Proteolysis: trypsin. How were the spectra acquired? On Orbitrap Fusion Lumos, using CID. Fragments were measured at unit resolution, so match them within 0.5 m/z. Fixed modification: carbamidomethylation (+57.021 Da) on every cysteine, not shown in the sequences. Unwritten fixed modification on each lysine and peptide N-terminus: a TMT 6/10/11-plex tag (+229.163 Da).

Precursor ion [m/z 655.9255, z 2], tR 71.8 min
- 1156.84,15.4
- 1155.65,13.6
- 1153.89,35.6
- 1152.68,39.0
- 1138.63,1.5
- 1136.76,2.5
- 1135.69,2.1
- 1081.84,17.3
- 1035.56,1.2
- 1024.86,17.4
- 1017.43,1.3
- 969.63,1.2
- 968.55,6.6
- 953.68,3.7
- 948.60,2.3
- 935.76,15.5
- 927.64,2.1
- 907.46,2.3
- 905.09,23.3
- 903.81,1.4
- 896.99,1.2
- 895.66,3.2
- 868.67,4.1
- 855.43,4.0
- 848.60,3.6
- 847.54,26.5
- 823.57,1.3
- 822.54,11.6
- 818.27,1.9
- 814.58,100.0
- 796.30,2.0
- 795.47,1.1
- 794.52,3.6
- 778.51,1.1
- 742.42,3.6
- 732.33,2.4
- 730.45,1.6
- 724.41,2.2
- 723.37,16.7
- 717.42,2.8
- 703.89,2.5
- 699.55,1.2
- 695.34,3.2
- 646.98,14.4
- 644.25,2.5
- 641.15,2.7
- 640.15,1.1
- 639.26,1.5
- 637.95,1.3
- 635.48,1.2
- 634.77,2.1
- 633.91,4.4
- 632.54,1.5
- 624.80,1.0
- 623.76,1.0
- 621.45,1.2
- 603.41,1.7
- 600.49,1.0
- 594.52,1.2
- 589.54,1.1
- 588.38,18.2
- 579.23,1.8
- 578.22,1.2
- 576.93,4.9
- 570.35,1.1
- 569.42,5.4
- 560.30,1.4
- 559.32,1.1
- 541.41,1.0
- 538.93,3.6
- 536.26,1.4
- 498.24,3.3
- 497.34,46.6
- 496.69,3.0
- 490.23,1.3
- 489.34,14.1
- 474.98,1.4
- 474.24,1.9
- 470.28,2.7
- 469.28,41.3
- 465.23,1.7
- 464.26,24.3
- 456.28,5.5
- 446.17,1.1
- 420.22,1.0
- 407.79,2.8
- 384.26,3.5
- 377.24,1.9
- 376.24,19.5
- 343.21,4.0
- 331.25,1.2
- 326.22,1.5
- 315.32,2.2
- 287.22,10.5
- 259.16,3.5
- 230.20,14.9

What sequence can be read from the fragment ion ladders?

At charge 2+, a precursor m/z of 655.9255 gives a neutral mass of 1309.836 Da.

The y series is read from the C-terminus and starts from water plus a proton (19.018):
y1 376.24: +357.22 = K(+229.16)
y2 489.34: +113.10 = L/I
y3 588.38: +99.04 = V
y4 717.42: +129.04 = E
y5 814.58: +97.16 = P
y6 927.64: +113.06 = L/I
y7 1024.86: +97.22 = P
How far from the last y ion to MH+? 285.98 = G with the terminal +229.16

b series, read from the N-terminus, beginning at a proton (1.007):
b1 287.22: +286.21 = G with the terminal +229.16
b2 384.26: +97.04 = P
b3 497.34: +113.08 = L/I
b5 723.37: +226.03 = possibly E + P, or L/I + L/I
b6 822.54: +99.17 = V
b7 935.76: +113.22 = L/I
MH+ minus water minus the last b ion: 357.07 = K(+229.16)

Calculated mass 1309.838 Da; matched peptide GPIPEVLK. The steps do not tell L from I, so the letters chosen there are not shown by the ladders.

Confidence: 0.99
Assigned peaks: a1 at 259.16; b1 at 287.22; y1 at 376.24; y1+i at 377.24; b2 at 384.26; y5^2 at 407.79; y6^2 at 464.26; a3 at 469.28; y2 at 489.34; y2+i at 490.23; b3 at 497.34; b3+i at 498.24; y3 at 588.38; y3+i at 589.54; precursor-H2O^2 at 646.98; y4 at 717.42; b5 at 723.37; b5+i at 724.41; a6 at 794.52; y5 at 814.58; b6 at 822.54; b6+i at 823.57; y6 at 927.64; b7 at 935.76; y7 at 1024.86